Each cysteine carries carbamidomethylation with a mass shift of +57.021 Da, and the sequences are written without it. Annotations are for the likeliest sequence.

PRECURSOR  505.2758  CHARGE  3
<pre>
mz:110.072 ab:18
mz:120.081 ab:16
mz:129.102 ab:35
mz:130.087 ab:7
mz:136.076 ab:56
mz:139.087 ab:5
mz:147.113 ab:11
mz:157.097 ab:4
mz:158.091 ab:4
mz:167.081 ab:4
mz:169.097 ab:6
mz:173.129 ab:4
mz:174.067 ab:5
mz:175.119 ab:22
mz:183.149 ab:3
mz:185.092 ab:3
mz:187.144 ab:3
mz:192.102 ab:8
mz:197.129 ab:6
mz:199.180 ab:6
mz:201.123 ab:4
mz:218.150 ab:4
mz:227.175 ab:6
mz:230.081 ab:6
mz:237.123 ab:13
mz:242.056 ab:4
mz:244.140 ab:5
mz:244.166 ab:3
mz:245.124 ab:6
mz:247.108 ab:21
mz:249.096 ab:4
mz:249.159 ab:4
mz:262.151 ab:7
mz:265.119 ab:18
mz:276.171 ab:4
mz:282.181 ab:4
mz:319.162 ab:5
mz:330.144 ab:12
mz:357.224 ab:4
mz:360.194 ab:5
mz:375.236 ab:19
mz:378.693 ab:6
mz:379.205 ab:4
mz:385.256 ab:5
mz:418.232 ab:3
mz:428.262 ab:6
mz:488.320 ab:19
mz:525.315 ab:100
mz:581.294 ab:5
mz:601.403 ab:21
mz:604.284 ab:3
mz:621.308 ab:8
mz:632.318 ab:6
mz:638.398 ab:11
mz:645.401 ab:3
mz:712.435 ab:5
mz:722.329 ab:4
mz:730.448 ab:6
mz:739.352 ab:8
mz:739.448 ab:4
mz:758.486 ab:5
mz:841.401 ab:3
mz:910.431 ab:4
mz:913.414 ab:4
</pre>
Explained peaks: 175.119 y1 +R; 262.151 y2 +S; 375.236 y3 +L; 488.320 y4 +L; 601.403 y5 +L; 730.448 y6 +E; 379.205 b3 +IQH; 621.308 b5 +QN; 913.414 b7 +YE; 158.091 y1-NH3; 244.140 y2-H2O; 245.124 y2-NH3; 357.224 y3-H2O; 712.435 y6-H2O; 604.284 b5-NH3; 110.072 imm(H); 136.076 imm(Y)
Suggested sequence: IQHQNYELLLSR
Confidence: 99%
Molecular formula: C67H108N20O20 | Theoretical neutral mass: 1512.8049 Da | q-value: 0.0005 | Residues whose order the peaks leave open: I1-H3, Q4-N5

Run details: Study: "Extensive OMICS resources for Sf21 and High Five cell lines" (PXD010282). The study covers Spodoptera frugiperda and Trichoplusia ni. Recorded for this sample: strain: Sf21; material: cells; extract: tryptic peptides, high pH reversed-phase prefractionated; method: MaxQuant Andromeda peak list, HCD FTMS. The protease used was trypsin. Fragment m/z values are singly charged equivalents where a charge could be assigned, and as recorded otherwise.